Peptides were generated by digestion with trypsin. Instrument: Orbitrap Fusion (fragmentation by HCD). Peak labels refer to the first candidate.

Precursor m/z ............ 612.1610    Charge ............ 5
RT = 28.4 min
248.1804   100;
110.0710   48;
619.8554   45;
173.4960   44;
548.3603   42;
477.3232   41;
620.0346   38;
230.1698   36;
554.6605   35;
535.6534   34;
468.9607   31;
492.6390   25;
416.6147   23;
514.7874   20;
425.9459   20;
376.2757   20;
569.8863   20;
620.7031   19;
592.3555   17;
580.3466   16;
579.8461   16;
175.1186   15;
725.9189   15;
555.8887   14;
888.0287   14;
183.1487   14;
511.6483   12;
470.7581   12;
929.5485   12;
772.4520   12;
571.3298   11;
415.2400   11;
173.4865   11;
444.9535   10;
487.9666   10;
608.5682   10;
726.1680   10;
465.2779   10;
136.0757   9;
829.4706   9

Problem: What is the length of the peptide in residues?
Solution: Residues: 19.

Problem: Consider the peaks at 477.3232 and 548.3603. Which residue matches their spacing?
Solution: The step is 71.0371; alanine (A) has residue mass 71.0371 and matches it.

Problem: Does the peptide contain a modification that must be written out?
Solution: Yes, the peptide is modified: a TMT 6/10/11-plex tag on the N-terminus, a TMT 6/10/11-plex tag on K1, a TMT 6/10/11-plex tag on K2, carbamidomethylation on H16 and a TMT 6/10/11-plex tag on K19.

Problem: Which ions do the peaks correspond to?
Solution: y1 (376.28), y2 (477.32), y3 (548.36), y5 (829.47), y5++ (415.24), y7++ (514.79), y8++ (571.33), y9++ (619.86), b4++ (569.89), b5+++ (425.95), b6+++ (468.96), b7+++ (492.64), b8+++ (535.65), b15+++ (772.45), y6-NH3++ (470.76), immonium H (110.07), whole tag (230.17)

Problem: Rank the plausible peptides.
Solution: [+229.1629]-K[+229.1629]K[+229.1629]GHHEAELTPLAQSH[+57.0215]ATK[+229.1629] (good)

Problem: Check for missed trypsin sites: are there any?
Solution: No cut occurred after K1 and K2, so the count is 2.

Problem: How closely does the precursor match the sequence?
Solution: The calculated m/z is 612.1613, so the error is -0.5 ppm.

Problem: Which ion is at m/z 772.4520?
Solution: That's b15+++ at m/z 772.4520, in other words the first 15 residues (KKGHHEAELTPLAQS), charge 3+.